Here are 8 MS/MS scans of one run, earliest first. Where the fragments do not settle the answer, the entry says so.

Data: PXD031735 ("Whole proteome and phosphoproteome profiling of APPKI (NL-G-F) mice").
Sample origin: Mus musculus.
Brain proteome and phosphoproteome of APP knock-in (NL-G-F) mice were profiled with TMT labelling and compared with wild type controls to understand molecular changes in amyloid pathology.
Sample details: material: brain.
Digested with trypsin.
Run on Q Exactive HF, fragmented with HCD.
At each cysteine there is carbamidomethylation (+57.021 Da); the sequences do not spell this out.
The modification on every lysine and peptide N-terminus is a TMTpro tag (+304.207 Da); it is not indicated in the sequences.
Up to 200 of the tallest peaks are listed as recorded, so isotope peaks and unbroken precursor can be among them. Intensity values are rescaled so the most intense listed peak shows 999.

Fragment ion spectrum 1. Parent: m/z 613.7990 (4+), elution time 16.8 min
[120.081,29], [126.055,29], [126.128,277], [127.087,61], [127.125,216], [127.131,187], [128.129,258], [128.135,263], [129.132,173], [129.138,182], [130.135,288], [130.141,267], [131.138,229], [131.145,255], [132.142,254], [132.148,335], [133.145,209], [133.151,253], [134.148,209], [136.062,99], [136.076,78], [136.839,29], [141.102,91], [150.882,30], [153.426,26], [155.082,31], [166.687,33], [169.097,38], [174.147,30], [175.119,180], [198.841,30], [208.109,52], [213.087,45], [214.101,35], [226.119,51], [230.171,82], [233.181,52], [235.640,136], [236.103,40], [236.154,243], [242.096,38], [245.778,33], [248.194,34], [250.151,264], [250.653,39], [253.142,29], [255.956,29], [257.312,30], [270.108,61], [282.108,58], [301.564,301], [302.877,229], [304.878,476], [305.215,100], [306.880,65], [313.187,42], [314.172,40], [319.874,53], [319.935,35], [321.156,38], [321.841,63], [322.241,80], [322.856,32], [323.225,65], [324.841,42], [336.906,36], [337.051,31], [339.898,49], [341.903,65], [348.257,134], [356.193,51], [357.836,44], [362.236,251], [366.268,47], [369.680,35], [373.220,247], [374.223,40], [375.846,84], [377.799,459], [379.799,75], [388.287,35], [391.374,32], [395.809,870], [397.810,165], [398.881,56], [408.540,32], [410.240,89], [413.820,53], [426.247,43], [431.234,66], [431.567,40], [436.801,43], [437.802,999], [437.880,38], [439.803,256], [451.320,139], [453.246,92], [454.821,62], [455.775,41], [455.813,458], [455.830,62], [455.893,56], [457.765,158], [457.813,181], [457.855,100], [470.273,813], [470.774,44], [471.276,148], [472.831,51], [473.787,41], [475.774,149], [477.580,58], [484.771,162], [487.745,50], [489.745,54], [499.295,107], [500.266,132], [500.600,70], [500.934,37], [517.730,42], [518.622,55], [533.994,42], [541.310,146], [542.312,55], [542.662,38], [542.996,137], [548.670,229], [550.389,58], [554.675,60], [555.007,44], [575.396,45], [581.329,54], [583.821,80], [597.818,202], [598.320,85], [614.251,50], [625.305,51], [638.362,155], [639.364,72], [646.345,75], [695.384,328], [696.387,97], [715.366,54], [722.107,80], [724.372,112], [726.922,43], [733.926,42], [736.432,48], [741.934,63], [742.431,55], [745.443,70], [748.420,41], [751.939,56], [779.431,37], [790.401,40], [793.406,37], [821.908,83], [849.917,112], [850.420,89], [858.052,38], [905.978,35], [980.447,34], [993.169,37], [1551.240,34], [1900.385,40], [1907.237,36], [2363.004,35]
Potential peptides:
  GHAGGQRPEPSS[Phospho]PDGPAPPTR | likely, 80%
  GHAGGQRPEPS[Phospho]SPDGPAPPTR | long shot, 20%
Fragment assignments, taking the likeliest candidate: 126.13: reporter, 127.13: reporter, 127.13: reporter, 128.13: reporter, 128.14: reporter, 129.13: reporter, 129.14: reporter, 130.14: reporter, 130.14: reporter, 131.14: reporter, 131.15: reporter, 132.14: reporter, 132.15: reporter, 133.15: reporter, 133.15: reporter, 134.15: reporter, 175.12: y1, 226.12: int(GPA), 235.64: y4++, 250.15: b2++, 250.65: b2++ isotope, 270.11: int(PDG), 305.22: intact tag, 356.19: y3-NH3, 362.24: b1, 373.22: y3, 374.22: y3 isotope, 398.88: b9+++, 431.23: b10+++, 431.57: b10+++ isotope, 453.25: y4-NH3, 470.27: y4, 471.28: y4 isotope, 484.77: b7++, 499.30: b2, 541.31: y5, 542.31: y5 isotope, 597.82: b9++, 598.32: b9++ isotope, 638.36: y6, 639.36: y6 isotope, 646.35: b10++, 695.38: y7, 696.39: y7 isotope, 724.37: b12-H3PO4++

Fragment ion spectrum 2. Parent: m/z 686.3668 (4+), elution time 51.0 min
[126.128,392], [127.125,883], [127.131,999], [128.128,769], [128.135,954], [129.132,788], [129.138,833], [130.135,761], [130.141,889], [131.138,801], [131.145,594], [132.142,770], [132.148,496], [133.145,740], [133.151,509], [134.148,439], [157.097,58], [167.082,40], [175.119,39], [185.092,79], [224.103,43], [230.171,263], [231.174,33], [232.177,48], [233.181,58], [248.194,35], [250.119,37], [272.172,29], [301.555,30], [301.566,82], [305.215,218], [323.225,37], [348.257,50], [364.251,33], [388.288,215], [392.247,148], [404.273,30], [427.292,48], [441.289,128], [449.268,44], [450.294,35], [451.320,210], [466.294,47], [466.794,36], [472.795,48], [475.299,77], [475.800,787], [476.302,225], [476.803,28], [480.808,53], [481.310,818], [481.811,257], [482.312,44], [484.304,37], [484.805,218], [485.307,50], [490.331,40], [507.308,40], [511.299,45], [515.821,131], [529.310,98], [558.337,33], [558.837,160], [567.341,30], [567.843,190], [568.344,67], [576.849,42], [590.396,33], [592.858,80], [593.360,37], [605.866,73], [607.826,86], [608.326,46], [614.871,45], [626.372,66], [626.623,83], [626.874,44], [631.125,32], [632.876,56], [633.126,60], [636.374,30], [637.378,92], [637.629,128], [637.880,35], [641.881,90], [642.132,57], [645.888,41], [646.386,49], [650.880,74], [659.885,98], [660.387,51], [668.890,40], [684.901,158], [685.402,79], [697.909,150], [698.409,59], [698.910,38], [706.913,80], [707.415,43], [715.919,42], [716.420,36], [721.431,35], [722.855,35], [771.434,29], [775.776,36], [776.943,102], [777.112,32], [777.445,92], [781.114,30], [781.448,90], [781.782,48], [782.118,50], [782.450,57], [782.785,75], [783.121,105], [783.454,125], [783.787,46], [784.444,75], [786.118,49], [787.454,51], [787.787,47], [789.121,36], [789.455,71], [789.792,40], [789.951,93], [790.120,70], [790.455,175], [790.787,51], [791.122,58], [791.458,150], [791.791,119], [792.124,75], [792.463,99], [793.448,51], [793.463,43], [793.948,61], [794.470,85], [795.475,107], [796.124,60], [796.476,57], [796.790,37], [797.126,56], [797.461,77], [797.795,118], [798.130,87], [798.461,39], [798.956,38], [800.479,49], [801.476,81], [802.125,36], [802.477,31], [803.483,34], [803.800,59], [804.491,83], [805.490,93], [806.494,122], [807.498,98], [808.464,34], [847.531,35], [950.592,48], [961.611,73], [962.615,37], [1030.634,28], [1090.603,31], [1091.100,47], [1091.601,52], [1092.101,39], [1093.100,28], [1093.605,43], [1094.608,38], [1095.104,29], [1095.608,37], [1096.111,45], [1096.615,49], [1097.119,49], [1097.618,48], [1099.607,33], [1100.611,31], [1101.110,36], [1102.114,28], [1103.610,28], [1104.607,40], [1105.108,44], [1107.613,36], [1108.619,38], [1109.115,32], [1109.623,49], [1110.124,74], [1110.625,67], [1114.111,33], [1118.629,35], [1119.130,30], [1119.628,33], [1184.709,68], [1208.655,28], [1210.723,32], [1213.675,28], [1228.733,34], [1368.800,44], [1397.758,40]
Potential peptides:
  SGKSPS[Phospho]PSPTS[Phospho]PGSLRK | toss-up, 55%
  SGKS[Phospho]PSPSPTS[Phospho]PGSLRK | long shot, 35%
  SGKSPSPS[Phospho]PTS[Phospho]PGSLRK | long shot, 5%
Fragment assignments, taking the likeliest candidate: 126.13: reporter, 127.13: reporter, 127.13: reporter, 128.13: reporter, 128.14: reporter, 129.13: reporter, 129.14: reporter, 130.14: reporter, 130.14: reporter, 131.14: reporter, 131.15: reporter, 132.14: reporter, 132.15: reporter, 133.15: reporter, 133.15: reporter, 134.15: reporter, 305.22: intact tag, 364.25: a1, 392.25: b1, 404.27: y4++, 441.29: b3++, 449.27: b2, 451.32: y1, 472.80: y6-NH3++, 475.80: b4-H2O++, 476.30: b4-H2O++ isotope, 476.80: b4-H2O++ 2nd isotope, 481.31: y6++, 481.81: y6++ isotope, 482.31: y6++ 2nd isotope, 484.81: b4++, 485.31: b4++ isotope, 511.30: int(PGSLR), 515.82: y7-H3PO4++, 567.84: b6-H3PO4++, 568.34: b6-H3PO4++ isotope, 590.40: y2-NH3, 607.83: b6-H2O++, 608.33: b6-H2O++ isotope, 614.87: y9-H3PO4++, 659.89: b8-H3PO4++, 660.39: b8-H3PO4++ isotope, 706.91: y11-H3PO4++, 707.42: y11-H3PO4++ isotope, 847.53: y5-NH3, 950.59: b4-H2O, 961.61: y6, 962.62: y6 isotope, 1030.63: y7-H3PO4, 1228.73: y9-H3PO4

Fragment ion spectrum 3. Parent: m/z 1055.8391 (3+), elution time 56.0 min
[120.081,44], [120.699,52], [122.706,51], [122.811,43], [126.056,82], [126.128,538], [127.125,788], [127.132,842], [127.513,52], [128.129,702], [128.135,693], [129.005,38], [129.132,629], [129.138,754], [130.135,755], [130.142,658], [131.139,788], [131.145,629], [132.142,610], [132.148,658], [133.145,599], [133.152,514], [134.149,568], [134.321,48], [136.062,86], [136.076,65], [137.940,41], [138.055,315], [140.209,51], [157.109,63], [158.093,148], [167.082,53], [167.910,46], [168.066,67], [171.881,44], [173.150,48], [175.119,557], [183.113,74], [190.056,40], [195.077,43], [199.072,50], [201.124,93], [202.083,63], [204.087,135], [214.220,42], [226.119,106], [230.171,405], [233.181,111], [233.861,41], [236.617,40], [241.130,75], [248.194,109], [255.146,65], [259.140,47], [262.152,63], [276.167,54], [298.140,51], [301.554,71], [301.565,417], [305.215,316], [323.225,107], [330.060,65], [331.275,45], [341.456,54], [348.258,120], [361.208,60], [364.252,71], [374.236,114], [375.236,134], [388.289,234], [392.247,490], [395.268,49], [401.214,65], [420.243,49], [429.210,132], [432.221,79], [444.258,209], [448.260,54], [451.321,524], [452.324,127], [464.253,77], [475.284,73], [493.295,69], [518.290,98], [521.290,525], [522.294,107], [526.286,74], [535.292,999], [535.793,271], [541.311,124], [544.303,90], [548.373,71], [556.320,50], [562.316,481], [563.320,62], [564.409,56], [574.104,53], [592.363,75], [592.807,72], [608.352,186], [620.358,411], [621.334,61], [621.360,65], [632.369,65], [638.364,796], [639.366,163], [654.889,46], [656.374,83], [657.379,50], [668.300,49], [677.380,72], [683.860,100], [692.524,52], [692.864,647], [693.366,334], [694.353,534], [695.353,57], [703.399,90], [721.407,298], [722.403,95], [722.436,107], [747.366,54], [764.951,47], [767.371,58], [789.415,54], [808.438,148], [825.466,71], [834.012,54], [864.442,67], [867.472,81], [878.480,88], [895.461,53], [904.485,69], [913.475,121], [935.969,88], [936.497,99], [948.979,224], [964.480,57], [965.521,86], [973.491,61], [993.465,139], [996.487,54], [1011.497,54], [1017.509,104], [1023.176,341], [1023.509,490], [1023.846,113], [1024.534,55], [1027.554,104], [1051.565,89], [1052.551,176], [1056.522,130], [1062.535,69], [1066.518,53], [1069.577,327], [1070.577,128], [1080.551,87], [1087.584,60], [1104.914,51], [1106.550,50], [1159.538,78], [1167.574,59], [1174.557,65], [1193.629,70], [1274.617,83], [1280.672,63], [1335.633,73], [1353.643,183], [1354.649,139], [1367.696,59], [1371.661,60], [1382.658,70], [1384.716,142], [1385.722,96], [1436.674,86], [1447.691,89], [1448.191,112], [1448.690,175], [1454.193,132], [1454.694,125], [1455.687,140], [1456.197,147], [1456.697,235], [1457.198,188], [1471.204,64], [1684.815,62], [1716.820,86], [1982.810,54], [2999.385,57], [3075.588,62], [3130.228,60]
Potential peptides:
  SEVTSQSGLSNSSDSLDSSTRPPS[Phospho]VTR | very likely, 95%
Fragment assignments: 126.13: reporter, 127.13: reporter, 127.13: reporter, 128.13: reporter, 128.14: reporter, 129.13: reporter, 129.14: reporter, 130.14: reporter, 130.14: reporter, 131.14: reporter, 131.15: reporter, 132.14: reporter, 132.15: reporter, 133.15: reporter, 133.15: reporter, 134.15: reporter, 157.11: y1-H2O, 158.09: y1-NH3, 175.12: y1, 183.11: int(VT-H2O), 201.12: int(VT), 202.08: int(SN), 259.14: y2-NH3, 276.17: y2, 305.22: intact tag, 364.25: a1, 375.24: y3, 392.25: b1, 432.22: int(SSTR), 444.26: y4-H3PO4, 448.26: y8-H3PO4++, 493.30: a2, 521.29: b2, 522.29: b2 isotope, 535.29: y10-H3PO4++, 535.79: y10-H3PO4++ isotope, 541.31: y5-H3PO4, 592.36: a3, 592.81: y11-H3PO4++, 620.36: b3, 621.36: b3 isotope, 638.36: y6-H3PO4, 639.37: y6-H3PO4 isotope, 692.86: y13-H3PO4++, 693.37: y13-H3PO4++ isotope, 703.40: b4-H2O, 721.41: b4, 808.44: b5, 936.50: b6, 1023.18: precursor-H3PO4+++, 1023.51: precursor-H3PO4+++ isotope, 1023.85: precursor-H3PO4+++ 2nd isotope, 1052.55: a8, 1062.54: b8-H2O, 1066.52: y21-H3PO4++, 1069.58: y10-H3PO4, 1070.58: y10-H3PO4 isotope, 1080.55: b8, 1193.63: b9, 1280.67: b10, 1384.72: y13-H3PO4, 1385.72: y13-H3PO4 isotope, 1436.67: b25-H2O++

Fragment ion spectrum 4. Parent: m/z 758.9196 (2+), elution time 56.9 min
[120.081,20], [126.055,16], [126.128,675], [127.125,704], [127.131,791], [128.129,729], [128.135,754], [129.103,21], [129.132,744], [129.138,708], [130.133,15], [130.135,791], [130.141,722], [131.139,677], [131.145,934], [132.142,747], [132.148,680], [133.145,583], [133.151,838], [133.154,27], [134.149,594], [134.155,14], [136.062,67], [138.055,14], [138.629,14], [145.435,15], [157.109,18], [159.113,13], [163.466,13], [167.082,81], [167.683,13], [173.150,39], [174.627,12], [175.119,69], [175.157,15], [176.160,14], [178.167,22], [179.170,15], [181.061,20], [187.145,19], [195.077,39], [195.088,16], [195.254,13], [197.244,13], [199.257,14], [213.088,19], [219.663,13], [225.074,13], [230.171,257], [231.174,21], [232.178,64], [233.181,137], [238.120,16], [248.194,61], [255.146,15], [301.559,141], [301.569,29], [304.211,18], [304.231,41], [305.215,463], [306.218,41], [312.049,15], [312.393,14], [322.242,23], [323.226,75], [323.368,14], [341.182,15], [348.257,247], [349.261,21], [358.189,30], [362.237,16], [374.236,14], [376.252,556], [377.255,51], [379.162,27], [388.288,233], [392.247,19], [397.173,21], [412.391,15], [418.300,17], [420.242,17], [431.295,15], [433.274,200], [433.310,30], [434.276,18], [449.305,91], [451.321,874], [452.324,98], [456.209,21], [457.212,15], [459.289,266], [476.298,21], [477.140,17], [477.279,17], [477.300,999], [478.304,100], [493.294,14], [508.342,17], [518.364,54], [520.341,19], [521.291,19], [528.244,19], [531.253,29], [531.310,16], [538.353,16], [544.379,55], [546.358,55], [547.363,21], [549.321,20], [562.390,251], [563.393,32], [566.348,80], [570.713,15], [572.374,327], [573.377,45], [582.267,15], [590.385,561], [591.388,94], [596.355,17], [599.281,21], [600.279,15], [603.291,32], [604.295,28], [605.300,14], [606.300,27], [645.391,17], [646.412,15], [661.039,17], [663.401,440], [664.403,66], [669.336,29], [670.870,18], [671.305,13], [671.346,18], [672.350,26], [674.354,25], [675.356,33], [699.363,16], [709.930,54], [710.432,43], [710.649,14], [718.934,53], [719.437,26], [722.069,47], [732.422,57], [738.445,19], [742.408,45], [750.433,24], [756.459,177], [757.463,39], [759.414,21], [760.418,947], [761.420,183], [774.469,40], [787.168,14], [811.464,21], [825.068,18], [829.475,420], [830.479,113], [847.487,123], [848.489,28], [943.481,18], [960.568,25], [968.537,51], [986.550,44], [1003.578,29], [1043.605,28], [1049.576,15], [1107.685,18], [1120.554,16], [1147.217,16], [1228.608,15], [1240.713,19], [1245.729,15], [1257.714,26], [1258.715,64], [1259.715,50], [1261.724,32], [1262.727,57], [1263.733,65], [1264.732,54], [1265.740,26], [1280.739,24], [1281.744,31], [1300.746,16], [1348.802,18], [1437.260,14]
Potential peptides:
  ATLPS[Phospho]PDK | near certain, 99%
Fragment assignments: 126.13: reporter, 127.13: reporter, 127.13: reporter, 128.13: reporter, 128.14: reporter, 129.13: reporter, 129.14: reporter, 130.13: reporter, 130.14: reporter, 130.14: reporter, 131.14: reporter, 131.15: reporter, 132.14: reporter, 132.15: reporter, 133.15: reporter, 133.15: reporter, 133.15: reporter, 134.15: reporter, 134.16: reporter, 213.09: int(PD), 305.22: intact tag, 306.22: intact tag isotope, 348.26: a1, 349.26: a1 isotope, 376.25: b1, 377.26: b1 isotope, 433.31: y1-H2O, 449.31: a2, 451.32: y1, 452.32: y1 isotope, 459.29: b2-H2O, 477.14: int(PS[Phospho]PD), 477.30: b2, 478.30: b2 isotope, 549.32: y2-NH3, 562.39: a3, 563.39: a3 isotope, 566.35: y2, 572.37: b3-H2O, 573.38: b3-H2O isotope, 590.39: b3, 591.39: b3 isotope, 645.39: y3-H2O, 663.40: y3, 664.40: y3 isotope, 709.93: precursor-H3PO4++, 710.43: precursor-H3PO4++ isotope, 732.42: y4-H3PO4, 756.46: b5-H3PO4, 757.46: b5-H3PO4 isotope, 829.48: y5-H3PO4, 830.48: y5-H3PO4 isotope, 968.54: b7-H3PO4, 1043.61: y7-H3PO4

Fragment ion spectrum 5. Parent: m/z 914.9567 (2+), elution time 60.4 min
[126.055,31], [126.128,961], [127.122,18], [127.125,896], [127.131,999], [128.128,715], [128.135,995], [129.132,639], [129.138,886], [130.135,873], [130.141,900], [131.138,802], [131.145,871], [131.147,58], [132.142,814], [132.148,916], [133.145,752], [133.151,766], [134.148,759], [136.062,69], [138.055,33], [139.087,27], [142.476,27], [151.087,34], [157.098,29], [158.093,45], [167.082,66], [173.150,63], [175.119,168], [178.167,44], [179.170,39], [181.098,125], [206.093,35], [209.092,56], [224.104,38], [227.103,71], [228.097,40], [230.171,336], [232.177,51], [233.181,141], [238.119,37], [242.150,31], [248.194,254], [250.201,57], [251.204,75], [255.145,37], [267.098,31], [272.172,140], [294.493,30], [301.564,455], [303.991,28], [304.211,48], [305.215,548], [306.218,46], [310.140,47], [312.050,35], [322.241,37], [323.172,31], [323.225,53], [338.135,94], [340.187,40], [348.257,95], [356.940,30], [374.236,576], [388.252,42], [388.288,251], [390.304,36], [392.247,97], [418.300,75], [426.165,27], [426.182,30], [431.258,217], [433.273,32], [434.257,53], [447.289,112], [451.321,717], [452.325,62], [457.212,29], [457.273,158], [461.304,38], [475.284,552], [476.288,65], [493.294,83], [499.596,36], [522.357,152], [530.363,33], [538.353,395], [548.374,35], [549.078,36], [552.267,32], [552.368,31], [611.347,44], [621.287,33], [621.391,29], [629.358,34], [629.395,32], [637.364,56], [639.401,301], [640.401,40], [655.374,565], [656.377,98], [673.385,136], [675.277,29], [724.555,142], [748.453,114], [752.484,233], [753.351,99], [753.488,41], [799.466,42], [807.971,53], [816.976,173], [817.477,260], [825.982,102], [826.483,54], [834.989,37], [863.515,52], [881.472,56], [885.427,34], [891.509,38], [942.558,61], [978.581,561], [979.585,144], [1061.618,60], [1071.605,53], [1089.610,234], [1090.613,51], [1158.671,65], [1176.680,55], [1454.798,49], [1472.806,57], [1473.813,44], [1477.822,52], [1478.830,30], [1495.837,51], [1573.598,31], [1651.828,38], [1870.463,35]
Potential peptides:
  ST[Phospho]PT[Phospho]PELTSK | very likely, 95%
Fragment assignments: 126.13: reporter, 127.12: reporter, 127.13: reporter, 127.13: reporter, 128.13: reporter, 128.14: reporter, 129.13: reporter, 129.14: reporter, 130.14: reporter, 130.14: reporter, 131.14: reporter, 131.15: reporter, 131.15: reporter, 132.14: reporter, 132.15: reporter, 133.15: reporter, 133.15: reporter, 134.15: reporter, 305.22: intact tag, 306.22: intact tag isotope, 340.19: int(PEL), 392.25: b1, 451.32: y1, 452.33: y1 isotope, 475.28: b2-H3PO4, 476.29: b2-H3PO4 isotope, 538.35: y2, 621.39: y3-H2O, 639.40: y3, 640.40: y3 isotope, 752.48: y4, 753.35: b4-H3PO4, 753.49: y4 isotope, 863.52: y5-H2O, 978.58: y6, 979.59: y6 isotope, 1061.62: y7-H3PO4, 1158.67: y8-H3PO4

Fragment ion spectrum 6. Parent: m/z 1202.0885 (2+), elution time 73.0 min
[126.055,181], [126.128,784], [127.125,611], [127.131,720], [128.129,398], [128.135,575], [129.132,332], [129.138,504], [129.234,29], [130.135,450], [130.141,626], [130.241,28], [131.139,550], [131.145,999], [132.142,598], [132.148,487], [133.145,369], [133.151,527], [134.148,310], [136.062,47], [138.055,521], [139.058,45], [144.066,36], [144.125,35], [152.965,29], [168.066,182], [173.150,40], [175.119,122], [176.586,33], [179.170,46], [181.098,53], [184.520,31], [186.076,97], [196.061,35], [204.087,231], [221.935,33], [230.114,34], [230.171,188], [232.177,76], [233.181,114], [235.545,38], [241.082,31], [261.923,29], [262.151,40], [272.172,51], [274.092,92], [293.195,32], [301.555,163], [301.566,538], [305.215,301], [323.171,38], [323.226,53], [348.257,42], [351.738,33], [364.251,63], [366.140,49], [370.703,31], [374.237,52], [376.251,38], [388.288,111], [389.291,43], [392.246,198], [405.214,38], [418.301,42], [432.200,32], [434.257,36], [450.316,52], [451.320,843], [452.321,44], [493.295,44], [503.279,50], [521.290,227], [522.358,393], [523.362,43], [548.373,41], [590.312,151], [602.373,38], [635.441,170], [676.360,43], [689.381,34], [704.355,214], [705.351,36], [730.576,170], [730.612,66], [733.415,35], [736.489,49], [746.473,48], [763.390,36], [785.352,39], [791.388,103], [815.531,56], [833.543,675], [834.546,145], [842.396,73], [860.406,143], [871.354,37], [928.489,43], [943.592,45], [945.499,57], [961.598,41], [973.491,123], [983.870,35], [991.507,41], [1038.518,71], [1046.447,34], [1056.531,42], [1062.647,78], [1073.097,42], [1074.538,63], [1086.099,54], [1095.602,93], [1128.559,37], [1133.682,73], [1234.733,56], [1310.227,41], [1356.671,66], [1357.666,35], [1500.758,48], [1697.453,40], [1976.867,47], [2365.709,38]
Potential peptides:
  SES[Phospho]NSS[Phospho]ITATQPTLAK | likely, 80%
  SES[Phospho]NS[Phospho]SITATQPTLAK | long shot, 5%
  SES[Phospho]NSSIT[Phospho]ATQPTLAK | long shot, 5%
  SESNS[Phospho]S[Phospho]ITATQPTLAK | long shot, 5%
Fragment assignments, taking the likeliest candidate: 126.13: reporter, 127.13: reporter, 127.13: reporter, 128.13: reporter, 128.14: reporter, 129.13: reporter, 129.14: reporter, 130.14: reporter, 130.14: reporter, 131.14: reporter, 131.15: reporter, 132.14: reporter, 132.15: reporter, 133.15: reporter, 133.15: reporter, 134.15: reporter, 305.22: intact tag, 364.25: a1, 392.25: b1, 451.32: y1, 452.32: y1 isotope, 493.30: a2, 503.28: b2-H2O, 521.29: b2, 522.36: y2, 523.36: y2 isotope, 590.31: b3-H3PO4, 635.44: y3, 704.36: b4-H3PO4, 736.49: y4, 791.39: b5-H3PO4, 815.53: y5-H2O, 833.54: y5, 834.55: y5 isotope, 871.35: b5-H2O, 943.59: y6-H2O, 961.60: y6, 1062.65: y7, 1133.68: y8, 1234.73: y9

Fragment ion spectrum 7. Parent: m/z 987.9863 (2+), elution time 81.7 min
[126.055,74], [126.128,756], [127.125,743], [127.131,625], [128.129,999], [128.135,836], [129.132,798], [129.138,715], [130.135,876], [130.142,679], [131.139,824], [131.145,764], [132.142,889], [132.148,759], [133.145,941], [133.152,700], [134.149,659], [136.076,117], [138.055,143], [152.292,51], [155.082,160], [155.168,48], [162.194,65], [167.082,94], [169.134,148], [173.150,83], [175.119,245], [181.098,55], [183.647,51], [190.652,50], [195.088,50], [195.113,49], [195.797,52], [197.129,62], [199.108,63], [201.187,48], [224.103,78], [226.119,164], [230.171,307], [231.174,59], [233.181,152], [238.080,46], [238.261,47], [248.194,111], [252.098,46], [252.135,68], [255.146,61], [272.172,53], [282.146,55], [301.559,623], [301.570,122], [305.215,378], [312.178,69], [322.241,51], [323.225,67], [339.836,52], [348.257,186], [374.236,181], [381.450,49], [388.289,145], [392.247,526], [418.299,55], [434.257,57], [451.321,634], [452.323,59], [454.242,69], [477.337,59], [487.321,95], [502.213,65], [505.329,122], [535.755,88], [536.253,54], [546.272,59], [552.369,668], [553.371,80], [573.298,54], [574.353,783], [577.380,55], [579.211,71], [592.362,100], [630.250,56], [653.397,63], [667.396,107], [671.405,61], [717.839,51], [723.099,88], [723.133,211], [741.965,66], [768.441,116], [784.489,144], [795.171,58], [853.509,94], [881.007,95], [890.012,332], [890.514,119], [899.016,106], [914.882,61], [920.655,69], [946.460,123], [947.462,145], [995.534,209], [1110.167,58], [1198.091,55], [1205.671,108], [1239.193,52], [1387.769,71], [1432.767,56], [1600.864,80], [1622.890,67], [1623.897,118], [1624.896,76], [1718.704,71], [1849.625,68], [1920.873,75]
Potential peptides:
  SLS[Phospho]PLS[Phospho]GTTDTK | toss-up, 60%
  SLS[Phospho]PLSGT[Phospho]TDTK | long shot, 35%
Fragment assignments, taking the likeliest candidate: 126.13: reporter, 127.13: reporter, 127.13: reporter, 128.13: reporter, 128.14: reporter, 129.13: reporter, 129.14: reporter, 130.14: reporter, 130.14: reporter, 131.14: reporter, 131.15: reporter, 132.14: reporter, 132.15: reporter, 133.15: reporter, 133.15: reporter, 134.15: reporter, 305.22: intact tag, 392.25: b1, 451.32: y1, 452.32: y1 isotope, 477.34: a2, 487.32: b2-H2O, 505.33: b2, 552.37: y2, 553.37: y2 isotope, 574.35: b3-H3PO4, 667.40: y3, 671.41: b4-H3PO4, 768.44: y4, 784.49: b5-H3PO4, 995.53: y7-H3PO4, 1205.67: y9-H3PO4

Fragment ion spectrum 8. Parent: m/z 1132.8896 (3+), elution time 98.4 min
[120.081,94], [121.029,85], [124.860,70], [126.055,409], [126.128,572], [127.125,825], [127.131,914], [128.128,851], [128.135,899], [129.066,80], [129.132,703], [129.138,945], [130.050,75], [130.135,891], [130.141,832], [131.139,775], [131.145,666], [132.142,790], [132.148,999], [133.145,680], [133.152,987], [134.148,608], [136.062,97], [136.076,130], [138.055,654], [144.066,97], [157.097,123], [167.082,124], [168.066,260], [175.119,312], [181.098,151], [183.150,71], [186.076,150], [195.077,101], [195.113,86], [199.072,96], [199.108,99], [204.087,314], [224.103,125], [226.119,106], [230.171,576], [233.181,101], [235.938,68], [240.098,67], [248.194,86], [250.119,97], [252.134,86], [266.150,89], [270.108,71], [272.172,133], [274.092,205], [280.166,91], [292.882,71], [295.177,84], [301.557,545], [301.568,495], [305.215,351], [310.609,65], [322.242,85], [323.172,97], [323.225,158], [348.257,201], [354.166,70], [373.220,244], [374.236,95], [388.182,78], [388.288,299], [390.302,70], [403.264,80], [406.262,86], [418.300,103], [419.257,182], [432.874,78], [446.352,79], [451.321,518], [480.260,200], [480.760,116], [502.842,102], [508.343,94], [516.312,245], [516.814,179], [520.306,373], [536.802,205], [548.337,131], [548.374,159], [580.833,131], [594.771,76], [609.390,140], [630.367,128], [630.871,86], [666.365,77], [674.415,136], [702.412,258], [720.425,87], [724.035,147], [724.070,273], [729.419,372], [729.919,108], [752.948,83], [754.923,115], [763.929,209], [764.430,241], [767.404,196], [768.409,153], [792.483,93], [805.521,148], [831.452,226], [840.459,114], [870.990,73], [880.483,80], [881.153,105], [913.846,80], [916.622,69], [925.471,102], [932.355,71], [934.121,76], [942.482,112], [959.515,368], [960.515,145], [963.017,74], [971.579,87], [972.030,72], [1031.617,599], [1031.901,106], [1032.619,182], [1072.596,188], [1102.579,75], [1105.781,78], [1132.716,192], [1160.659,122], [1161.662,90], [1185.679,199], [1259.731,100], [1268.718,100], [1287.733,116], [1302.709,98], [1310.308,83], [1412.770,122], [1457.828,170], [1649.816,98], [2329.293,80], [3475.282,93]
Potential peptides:
  NM[Oxidation]T[Phospho]VEQLLTGSPTS[Phospho]PTVEPEKPTR | likely, 65%
  NM[Oxidation]TVEQLLTGS[Phospho]PTS[Phospho]PTVEPEKPTR | long shot, 10%
Fragment assignments, taking the likeliest candidate: 126.13: reporter, 127.13: reporter, 127.13: reporter, 128.13: reporter, 128.14: reporter, 129.13: reporter, 129.14: reporter, 130.14: reporter, 130.14: reporter, 131.14: reporter, 131.15: reporter, 132.14: reporter, 132.15: reporter, 133.15: reporter, 133.15: reporter, 134.15: reporter, 175.12: y1, 305.22: intact tag, 373.22: y3, 403.26: y4++, 419.26: b1, 516.31: y6++, 516.81: y6++ isotope, 580.83: y7++, 630.37: y8++, 630.87: y8++ isotope, 729.42: y10++, 729.92: y10++ isotope, 763.93: y11-H3PO4++, 764.43: y11-H3PO4++ isotope, 805.52: y4, 1031.62: y6, 1032.62: y6 isotope, 1160.66: y7, 1161.66: y7 isotope, 1259.73: y8, 1457.83: y10